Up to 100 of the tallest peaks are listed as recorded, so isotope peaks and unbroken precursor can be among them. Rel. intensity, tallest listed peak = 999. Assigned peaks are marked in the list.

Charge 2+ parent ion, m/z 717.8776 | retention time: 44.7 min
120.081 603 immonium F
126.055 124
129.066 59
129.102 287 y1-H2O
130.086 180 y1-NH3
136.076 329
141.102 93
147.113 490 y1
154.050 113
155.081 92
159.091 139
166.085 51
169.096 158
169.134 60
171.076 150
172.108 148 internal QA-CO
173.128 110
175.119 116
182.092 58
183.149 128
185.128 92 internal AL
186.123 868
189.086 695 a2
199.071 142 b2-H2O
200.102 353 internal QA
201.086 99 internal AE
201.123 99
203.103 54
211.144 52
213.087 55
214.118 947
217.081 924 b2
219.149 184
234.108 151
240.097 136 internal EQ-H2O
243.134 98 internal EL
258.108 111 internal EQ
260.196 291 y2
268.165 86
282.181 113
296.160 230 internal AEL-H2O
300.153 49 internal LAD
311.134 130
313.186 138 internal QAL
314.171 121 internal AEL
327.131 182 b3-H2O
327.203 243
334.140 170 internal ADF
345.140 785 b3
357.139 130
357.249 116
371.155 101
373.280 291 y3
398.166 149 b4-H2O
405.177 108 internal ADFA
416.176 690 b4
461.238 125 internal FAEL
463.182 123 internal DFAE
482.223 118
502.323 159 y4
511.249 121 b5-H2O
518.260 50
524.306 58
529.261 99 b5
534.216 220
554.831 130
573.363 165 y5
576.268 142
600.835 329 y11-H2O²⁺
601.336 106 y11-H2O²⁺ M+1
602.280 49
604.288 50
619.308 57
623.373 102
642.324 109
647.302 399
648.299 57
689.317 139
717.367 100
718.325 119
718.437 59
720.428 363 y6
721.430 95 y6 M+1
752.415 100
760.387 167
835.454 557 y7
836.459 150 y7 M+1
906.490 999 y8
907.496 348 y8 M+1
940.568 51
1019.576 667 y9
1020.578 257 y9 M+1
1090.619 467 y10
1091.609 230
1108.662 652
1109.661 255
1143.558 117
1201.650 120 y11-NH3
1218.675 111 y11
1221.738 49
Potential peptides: {"SEQALADFAELIK": "confident"}
Mods: none
Elemental formula: C64H103N15O22
Precursor error: +0.3 ppm
Intensity explained: 60%
Backbone bonds with an ion: 11 of 12
From protein: Lysosomal Pro-X carboxypeptidase (PRCP, P42785)
Neutral mass: 1433.741 Da
Order not fixed by the main ion series: S1-E2

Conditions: Derived from Homo sapiens. Conditions of this sample: material: urine; clinical group: healthy; extract: protein fraction (ultrafiltration retentate, digested); fraction: fraction 3-5; method: LC-MS/MS, Q Exactive. The method of fragmentation was HCD.